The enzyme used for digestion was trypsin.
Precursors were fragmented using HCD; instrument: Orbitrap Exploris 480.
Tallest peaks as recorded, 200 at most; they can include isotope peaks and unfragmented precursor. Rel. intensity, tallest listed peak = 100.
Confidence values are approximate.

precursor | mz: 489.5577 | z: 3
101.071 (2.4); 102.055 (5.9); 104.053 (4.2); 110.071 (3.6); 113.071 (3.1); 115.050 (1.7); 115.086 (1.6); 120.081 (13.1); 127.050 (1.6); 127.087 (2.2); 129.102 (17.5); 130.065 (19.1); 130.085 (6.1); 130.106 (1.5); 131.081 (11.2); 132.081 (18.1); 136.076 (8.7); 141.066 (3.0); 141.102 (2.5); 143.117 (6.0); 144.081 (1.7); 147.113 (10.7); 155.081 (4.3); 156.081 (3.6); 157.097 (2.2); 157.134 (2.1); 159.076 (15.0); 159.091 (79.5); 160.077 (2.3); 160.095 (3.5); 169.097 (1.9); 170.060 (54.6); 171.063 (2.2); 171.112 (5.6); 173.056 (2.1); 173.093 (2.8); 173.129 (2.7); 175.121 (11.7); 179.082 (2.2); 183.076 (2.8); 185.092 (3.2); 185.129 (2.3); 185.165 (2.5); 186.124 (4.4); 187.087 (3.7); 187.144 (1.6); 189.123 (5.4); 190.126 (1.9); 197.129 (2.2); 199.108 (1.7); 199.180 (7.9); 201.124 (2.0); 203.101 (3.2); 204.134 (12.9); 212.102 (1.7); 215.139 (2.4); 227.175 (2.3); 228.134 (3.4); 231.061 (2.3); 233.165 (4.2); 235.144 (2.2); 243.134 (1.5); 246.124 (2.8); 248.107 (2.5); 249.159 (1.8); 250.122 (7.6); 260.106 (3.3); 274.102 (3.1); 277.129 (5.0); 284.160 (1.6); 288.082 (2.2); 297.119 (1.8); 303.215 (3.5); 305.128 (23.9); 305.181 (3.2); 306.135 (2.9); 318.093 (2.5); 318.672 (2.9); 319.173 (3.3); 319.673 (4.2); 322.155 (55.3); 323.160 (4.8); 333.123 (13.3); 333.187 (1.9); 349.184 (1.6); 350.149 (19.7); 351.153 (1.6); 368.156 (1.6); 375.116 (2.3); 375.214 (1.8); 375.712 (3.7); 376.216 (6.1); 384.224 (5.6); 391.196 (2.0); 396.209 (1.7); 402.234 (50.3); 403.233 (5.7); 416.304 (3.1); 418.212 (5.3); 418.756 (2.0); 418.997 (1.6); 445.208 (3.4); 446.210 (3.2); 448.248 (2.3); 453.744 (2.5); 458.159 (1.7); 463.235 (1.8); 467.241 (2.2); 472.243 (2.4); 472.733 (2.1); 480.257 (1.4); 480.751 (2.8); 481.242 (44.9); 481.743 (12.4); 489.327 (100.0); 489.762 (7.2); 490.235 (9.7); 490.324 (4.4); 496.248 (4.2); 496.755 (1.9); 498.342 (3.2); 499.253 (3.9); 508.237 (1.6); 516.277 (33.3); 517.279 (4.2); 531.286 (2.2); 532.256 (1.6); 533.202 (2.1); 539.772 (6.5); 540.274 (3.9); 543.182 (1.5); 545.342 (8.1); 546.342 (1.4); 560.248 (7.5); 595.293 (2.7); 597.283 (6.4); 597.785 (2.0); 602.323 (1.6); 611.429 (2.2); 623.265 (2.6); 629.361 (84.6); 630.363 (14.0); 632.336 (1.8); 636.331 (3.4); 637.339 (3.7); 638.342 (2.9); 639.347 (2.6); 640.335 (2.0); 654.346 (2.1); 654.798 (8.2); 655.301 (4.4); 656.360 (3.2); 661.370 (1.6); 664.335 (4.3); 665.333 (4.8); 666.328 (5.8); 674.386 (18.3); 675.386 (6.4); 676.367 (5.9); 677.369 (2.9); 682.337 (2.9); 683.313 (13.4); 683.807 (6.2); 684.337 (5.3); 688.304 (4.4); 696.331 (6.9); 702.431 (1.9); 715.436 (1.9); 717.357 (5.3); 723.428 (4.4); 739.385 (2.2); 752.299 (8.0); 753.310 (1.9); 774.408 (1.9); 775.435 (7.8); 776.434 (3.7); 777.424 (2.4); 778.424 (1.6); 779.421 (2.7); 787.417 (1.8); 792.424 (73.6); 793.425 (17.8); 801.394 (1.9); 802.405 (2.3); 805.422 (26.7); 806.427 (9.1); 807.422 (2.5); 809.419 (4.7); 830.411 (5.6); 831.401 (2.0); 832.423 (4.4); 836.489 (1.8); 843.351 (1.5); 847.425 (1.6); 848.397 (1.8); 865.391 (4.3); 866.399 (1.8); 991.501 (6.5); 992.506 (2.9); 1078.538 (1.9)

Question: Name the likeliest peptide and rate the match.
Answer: TGDDSWMEEIKR - near certain

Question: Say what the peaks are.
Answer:
m/z 102.055: Imm-E
m/z 104.053: Imm-M
m/z 131.081: a2
m/z 141.066: b2-H2O
m/z 159.076: b2
m/z 159.091: Imm-W
m/z 160.095: Imm-W 13C
m/z 175.121: y1
m/z 274.102: b3
m/z 288.082: int(GDD)
m/z 303.215: y2
m/z 318.093: int(DDS)
m/z 375.116: int(GDDS)
m/z 416.304: y3
m/z 458.159: b5-H2O
m/z 496.248: y7^2
m/z 496.755: y7^2 13C
m/z 539.772: y8^2
m/z 540.274: y8^2 13C
m/z 545.342: y4
m/z 546.342: y4 13C
m/z 597.283: y9^2
m/z 597.785: y9^2 13C
m/z 654.798: y10^2
m/z 655.301: y10^2 13C
m/z 656.360: y5-H2O
m/z 674.386: y5
m/z 675.386: y5 13C
m/z 683.313: y11^2
m/z 787.417: y6-H2O
m/z 805.422: y6
m/z 806.427: y6 13C
m/z 991.501: y7
m/z 992.506: y7 13C
m/z 1078.538: y8
Likely interfering peptide: WYINPTGK [z=2] - y1 147.113, y2 204.134, y3 305.181, b2 350.149, y4 402.234, b3 463.235, y5 516.277, y6 629.361, y7 792.424